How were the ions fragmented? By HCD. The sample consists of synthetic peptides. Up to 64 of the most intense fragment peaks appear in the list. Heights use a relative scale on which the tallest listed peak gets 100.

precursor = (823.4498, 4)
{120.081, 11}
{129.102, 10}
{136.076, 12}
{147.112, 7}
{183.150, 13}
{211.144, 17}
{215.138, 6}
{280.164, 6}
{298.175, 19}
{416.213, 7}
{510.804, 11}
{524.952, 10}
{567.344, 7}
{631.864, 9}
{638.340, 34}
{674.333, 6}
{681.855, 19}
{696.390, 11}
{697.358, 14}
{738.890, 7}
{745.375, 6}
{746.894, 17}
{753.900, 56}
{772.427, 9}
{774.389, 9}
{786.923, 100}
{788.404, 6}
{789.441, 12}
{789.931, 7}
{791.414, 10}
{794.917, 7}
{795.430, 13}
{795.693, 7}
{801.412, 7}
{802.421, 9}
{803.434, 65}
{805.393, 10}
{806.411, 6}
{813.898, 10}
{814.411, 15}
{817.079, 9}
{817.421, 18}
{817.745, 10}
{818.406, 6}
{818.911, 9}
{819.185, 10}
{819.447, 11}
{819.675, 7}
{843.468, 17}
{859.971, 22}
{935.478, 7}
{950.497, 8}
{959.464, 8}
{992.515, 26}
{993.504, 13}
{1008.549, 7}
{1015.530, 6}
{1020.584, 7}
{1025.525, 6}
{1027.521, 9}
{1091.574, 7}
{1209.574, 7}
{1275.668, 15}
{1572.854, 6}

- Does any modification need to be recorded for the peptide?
  No.

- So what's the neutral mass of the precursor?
  3289.770 Da = 4 × (m/z − 1.00728).

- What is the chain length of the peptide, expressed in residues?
  Length: 30 residues.

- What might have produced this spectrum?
  LPAQQQRVVLEEDVIPLSPSVGYSLRPGDK [near certain, 99%]

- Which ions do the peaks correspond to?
  786.92 is y15^2+; 803.43 is b14^2+; 753.90 is b13^2+; 638.34 is y12^2+; 992.52 is y9; 859.97 is b15^2+; 298.18 is int. PLS; 681.86 is y13^2+; 843.47 is y16^2+; 211.14 is b2; 1275.67 is y12; 183.15 is a2; 136.08 is imm Y; 510.80 is b9^2+; 696.39 is b12^2+; 129.10 is y1-18; 819.19 is p-17^4+; 524.95 is y15^3+; 772.43 is y7; 631.86 is b11^2+; 950.50 is y18^2+; 1091.57 is y10; 1008.55 is b18^2+; 416.21 is y4; 1020.58 is b9; 794.92 is b14-17^2+; 935.48 is y8; 147.11 is y1; 567.34 is b10^2+; 1572.85 is y15; 745.38 is b13-17^2+; 280.16 is int. PLS-18

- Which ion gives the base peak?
  m/z 786.923: y15^2+, the last 15 residues (PLSPSVGYSLRPGDK), charge 2+.